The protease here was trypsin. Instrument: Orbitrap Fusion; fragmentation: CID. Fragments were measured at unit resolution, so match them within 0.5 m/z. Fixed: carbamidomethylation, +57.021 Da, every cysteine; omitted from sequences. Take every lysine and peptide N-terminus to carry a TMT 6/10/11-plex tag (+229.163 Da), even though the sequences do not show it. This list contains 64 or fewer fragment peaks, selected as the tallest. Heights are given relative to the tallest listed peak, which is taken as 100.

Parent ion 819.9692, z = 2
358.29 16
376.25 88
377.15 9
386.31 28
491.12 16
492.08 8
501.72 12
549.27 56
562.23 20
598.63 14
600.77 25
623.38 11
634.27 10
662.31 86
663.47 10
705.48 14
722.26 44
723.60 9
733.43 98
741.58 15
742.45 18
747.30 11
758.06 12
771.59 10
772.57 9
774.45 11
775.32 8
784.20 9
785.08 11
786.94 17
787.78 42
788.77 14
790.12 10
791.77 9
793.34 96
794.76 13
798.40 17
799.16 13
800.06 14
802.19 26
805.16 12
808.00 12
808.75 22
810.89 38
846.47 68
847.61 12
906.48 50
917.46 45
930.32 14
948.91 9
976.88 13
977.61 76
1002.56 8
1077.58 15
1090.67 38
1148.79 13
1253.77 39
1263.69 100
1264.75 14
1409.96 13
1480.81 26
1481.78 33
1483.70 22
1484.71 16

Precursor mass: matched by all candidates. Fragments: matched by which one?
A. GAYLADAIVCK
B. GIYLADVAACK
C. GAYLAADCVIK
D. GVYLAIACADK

D = GVYLAIACADK. Counting the matched b and y ions gives 5 for A, 3 for B, 5 for C and 18 for D.

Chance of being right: 99%
Peak annotations:
m/z 1263.69: b10
m/z 733.43: b5
m/z 793.34: y5
m/z 376.25: y1
m/z 662.31: b4
m/z 977.61: y7
m/z 846.47: b6
m/z 549.27: b3
m/z 906.48: y6
m/z 917.46: b7
m/z 722.26: y4
m/z 1253.77: y9
m/z 810.89: precursor-H2O^2
m/z 1090.67: y8
m/z 386.31: b2
m/z 562.23: y3
m/z 491.12: y2
m/z 358.29: a2 or y1-H2O
m/z 1077.58: b8
m/z 1264.75: b10 13C
m/z 1148.79: b9
m/z 847.61: b6 13C
m/z 634.27: a4
m/z 663.47: b4 13C
m/z 377.15: y1 13C